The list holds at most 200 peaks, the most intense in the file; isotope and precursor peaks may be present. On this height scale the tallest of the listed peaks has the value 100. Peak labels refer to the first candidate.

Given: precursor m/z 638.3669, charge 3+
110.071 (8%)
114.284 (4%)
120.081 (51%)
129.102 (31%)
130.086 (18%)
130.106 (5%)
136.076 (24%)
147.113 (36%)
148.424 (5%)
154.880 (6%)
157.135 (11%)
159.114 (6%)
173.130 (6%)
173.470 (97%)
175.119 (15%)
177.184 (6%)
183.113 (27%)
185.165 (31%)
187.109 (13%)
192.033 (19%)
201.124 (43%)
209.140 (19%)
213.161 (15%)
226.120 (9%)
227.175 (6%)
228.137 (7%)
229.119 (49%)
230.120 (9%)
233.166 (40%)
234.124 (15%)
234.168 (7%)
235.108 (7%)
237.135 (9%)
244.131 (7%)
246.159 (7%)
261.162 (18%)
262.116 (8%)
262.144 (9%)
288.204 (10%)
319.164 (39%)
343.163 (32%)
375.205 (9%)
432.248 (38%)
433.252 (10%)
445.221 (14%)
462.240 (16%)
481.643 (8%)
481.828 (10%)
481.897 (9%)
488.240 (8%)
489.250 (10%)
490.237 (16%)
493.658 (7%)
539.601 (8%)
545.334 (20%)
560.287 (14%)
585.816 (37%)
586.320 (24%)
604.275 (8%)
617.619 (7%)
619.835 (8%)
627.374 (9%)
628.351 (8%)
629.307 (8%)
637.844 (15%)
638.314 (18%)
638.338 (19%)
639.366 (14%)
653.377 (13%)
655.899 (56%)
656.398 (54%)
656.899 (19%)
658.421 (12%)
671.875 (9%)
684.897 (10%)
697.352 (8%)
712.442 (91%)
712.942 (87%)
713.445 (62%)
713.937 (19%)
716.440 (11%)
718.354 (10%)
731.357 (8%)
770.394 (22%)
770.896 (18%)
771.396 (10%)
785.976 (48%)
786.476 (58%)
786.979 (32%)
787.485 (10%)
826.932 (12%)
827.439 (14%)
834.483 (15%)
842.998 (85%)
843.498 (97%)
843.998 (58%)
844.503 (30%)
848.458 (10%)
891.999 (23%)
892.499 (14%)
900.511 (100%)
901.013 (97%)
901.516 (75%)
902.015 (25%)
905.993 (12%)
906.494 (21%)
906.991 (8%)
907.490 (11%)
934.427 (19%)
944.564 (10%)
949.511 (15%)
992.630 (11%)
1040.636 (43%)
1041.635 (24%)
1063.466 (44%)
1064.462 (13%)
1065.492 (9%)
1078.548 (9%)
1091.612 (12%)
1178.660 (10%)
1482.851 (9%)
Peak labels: 147.113 -> y(1), 262.144 -> y(2), 319.164 -> y(3), 432.248 -> y(4), 545.334 -> y(5), 658.421 -> y(6), 1040.636 -> y(9), 655.899 -> y(11)^2, 712.442 -> y(12)^2, 785.976 -> y(13)^2, 842.998 -> y(14)^2, 900.511 -> y(15)^2, 229.119 -> b(2), 343.163 -> b(3), 490.237 -> b(4), 628.351 -> b(10)^2, 684.897 -> b(11)^2, 129.102 -> y(1)-18, 130.086 -> y(1)-17, 244.131 -> y(2)-18, 834.483 -> y(14)-17^2, 891.999 -> y(15)-17^2, 619.835 -> b(10)-17^2, 201.124 -> a(2), 462.240 -> a(4), 228.137 -> int(IN), 233.166 -> int(FI-28), 261.162 -> int(FI), 375.205 -> int(NFI), 489.250 -> int(NFIN), 120.081 -> immonium F, 130.106 -> y(1)-18 iso1, 230.120 -> b(2) iso1, 234.168 -> int(FI-28) iso1, 433.252 -> y(4) iso1, 656.398 -> y(11)^2 iso1, 656.899 -> y(11)^2 iso2, 712.942 -> y(12)^2 iso1, 713.445 -> y(12)^2 iso2, 786.476 -> y(13)^2 iso1, 786.979 -> y(13)^2 iso2, 787.485 -> y(13)^2 iso3, 843.498 -> y(14)^2 iso1, 843.998 -> y(14)^2 iso2, 844.503 -> y(14)^2 iso3, 892.499 -> y(15)-17^2 iso1, 901.013 -> y(15)^2 iso1, 901.516 -> y(15)^2 iso2, 902.015 -> y(15)^2 iso3, 1041.635 -> y(9) iso1
Top hit: LDNFINRPVK[Carboxymethyl]LIIGDK, 70%
Neutral mass: 1912.079 Da

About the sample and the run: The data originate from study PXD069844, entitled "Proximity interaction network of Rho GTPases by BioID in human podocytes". Sample organism: Homo sapiens. Sample details: material: immortalized podocytes, streptavidin pulldown; treatment: BioID bait Rac1; genotype: wild type. The proteins had been digested by trypsin. For these measurements the instrument was Orbitrap Fusion.